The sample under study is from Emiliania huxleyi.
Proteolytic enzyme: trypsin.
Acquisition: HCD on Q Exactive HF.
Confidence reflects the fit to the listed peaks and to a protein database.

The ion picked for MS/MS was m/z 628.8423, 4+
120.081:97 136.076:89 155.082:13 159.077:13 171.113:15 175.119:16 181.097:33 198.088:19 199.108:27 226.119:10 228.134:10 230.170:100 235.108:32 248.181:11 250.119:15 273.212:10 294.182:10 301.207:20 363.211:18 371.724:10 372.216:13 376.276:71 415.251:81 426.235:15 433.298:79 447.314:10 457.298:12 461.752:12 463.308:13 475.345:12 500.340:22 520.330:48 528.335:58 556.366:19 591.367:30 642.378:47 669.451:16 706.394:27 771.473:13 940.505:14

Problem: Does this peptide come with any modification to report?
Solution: Yes (a TMT 6/10/11-plex tag on the N-terminus and a TMT 6/10/11-plex tag on K19).

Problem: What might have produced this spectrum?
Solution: [TMT6plex]-ANLNTQSFPTINYIDASGK[TMT6plex] (confident, 99%)

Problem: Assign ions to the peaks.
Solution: [(120.081, "Imm-F"), (136.076, "Imm-Y"), (159.077, "internal AS"), (171.113, "internal PT-CO"), (181.097, "internal PT-H2O"), (199.108, "internal PT"), (228.134, "internal NL"), (230.170, "intact tag"), (235.108, "internal SF"), (273.212, "a1"), (301.207, "b1"), (376.276, "y1"), (415.251, "b2"), (426.235, "internal PTIN"), (433.298, "y2"), (500.340, "a3"), (520.330, "y3"), (528.335, "b3"), (591.367, "y4"), (642.378, "b4"), (706.394, "y5"), (940.505, "b7-H2O")]

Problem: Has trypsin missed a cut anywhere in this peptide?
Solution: None present.